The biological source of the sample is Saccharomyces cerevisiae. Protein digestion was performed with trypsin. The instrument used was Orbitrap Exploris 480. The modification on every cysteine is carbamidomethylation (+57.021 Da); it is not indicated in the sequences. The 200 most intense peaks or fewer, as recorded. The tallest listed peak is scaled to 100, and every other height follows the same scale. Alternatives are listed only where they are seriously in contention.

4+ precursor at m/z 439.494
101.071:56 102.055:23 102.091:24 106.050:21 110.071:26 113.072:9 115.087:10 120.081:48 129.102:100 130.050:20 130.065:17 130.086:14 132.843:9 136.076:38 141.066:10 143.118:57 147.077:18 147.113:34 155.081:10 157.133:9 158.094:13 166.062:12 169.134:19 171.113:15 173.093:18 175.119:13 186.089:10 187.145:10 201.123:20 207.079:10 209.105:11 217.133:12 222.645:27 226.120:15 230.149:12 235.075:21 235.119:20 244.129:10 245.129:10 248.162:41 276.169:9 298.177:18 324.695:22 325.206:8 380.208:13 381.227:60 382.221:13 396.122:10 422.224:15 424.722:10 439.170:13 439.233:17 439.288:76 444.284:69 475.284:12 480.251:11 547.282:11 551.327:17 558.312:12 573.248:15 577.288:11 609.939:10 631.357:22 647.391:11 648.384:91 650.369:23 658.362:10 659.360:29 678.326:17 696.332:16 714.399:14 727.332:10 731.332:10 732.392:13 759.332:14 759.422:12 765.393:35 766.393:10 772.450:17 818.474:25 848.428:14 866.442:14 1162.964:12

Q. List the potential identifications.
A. AVAHTVADTLQPGLPHK - secure, 99%

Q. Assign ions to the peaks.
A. 147.113 y1, 381.227 y3, 551.327 y5, 276.169 y5^2+, 648.384 y6, 324.695 y6^2+, 171.113 b2, 480.251 b5, 650.369 b7, 765.393 b8, 866.442 b9, 129.102 y1-H2O, 130.086 y1-NH3, 631.357 y6-NH3, 759.422 y7-NH3, 380.208 y7-NH3^2+, 848.428 b9-H2O, 424.722 b9-H2O^2+, 143.118 a2, 101.071 imm. Q, 110.071 imm. H, 766.393 b8 isotope

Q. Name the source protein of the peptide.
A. Succinate dehydrogenase [ubiquinone] flavoprotein subunit, mitochondrial (SDH1, Q00711), residues 459 to 475.